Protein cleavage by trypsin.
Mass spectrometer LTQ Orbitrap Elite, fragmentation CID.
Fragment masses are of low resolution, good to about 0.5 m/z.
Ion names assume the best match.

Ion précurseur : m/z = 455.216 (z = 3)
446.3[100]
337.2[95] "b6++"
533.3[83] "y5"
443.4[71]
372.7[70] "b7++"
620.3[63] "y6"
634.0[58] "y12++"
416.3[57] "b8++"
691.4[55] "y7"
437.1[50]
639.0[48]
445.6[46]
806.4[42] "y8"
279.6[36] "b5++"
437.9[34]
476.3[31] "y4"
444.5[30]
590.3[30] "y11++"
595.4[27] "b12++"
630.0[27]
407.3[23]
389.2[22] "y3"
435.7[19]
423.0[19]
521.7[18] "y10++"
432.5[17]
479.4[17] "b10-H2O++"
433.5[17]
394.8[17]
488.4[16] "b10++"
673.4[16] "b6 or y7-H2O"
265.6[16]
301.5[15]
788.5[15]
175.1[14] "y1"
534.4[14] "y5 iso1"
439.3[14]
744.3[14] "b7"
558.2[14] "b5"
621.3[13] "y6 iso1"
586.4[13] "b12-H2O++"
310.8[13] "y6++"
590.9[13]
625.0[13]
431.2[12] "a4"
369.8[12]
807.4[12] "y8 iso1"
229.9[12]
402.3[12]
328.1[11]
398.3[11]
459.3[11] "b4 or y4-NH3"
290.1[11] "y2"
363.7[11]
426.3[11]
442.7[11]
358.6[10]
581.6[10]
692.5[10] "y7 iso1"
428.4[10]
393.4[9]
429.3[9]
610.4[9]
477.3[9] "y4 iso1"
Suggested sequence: PSHHVDASGSVDR
Reliability: near certain, 99%
Modified residues: none
Calculated monoisotopic mass: 1362.6276 Da
Cleavages seen: 11 of 12
Neutral mass: 1362.626 Da